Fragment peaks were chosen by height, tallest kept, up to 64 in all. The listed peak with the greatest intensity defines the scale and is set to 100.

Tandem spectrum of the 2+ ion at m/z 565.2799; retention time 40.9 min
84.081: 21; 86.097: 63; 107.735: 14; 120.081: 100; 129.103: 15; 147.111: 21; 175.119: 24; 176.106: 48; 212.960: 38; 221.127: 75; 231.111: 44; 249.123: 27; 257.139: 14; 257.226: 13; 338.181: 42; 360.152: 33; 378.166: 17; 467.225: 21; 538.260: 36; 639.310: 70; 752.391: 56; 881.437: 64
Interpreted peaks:
| m/z | ion |
|---|---|
| 175.12 | y1 +R |
| 338.18 | y2 +Y |
| 467.23 | y3 +Q[+0.9840] |
| 538.26 | y4 +A |
| 639.31 | y5 +T |
| 752.39 | y6 +L |
| 881.44 | y7 +E |
| 249.12 | b2 +FT |
| 378.17 | b3 +E |
| 231.11 | b2-H2O |
| 360.15 | b3-H2O |
| 221.13 | a2 |
| 86.10 | immonium L/I |
| 120.08 | immonium F |
Peptide call: FTELTAQ[+0.9840]YR - high
Modifications: deamidation on Q7 | Calculated mass: 1128.5451 Da | Matched intensity: 78% | Backbone bonds with an ion: 7 of 8 | Source protein: 2-oxo-4-hydroxy-4-carboxy-5-ureidoimidazoline decarboxylase (URAD, A5PJD0) | Location: 104-112 | Species: Bos taurus | Precursor neutral mass: 1128.545 Da

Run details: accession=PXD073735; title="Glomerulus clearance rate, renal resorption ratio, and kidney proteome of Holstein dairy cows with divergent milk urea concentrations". The specimen is from Bos taurus. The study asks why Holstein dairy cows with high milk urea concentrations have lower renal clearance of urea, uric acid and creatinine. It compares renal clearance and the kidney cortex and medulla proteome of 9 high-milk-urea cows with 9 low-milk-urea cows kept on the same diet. Experimental condition: strain: German Holstein; material: kidney cortex and medulla; medium: total mixed ration, 15% crude protein. Cleavage enzyme: trypsin. MS instrument: Q Exactive HF.